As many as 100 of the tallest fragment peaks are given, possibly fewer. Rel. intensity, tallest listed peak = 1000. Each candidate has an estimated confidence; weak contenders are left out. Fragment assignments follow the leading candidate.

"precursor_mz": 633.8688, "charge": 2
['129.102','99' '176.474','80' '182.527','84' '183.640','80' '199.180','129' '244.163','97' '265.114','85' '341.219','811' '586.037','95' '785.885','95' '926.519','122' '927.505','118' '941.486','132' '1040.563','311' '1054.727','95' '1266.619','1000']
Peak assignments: 244.16 -> y2+ +PK, 341.22 -> y3+ +P, 941.49 -> y8+, 1040.56 -> y9+ +V, 926.52 -> b8+, 129.10 -> y1-H2O+, 199.18 -> a2+
Proposed sequence: IIVKEEVDPPK
Reliability: 0.90
Calculated monoisotopic mass: 1265.7231 Da; Precursor mass error: -0.0 ppm; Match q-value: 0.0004; Organism: Trichoplusia ni; Observed mass: 1265.723 Da; Order not shown by the fragments: K4-D8, P10-K11

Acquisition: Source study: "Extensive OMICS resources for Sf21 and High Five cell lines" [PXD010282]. Species listed for the study: Spodoptera frugiperda and Trichoplusia ni. The sample: strain: High Five; material: cells; extract: tryptic peptides, high pH reversed-phase prefractionated; method: MaxQuant Andromeda peak list, HCD FTMS. Peptides were produced with trypsin as the protease. Charge deconvolution was applied to those fragments whose charge was readable.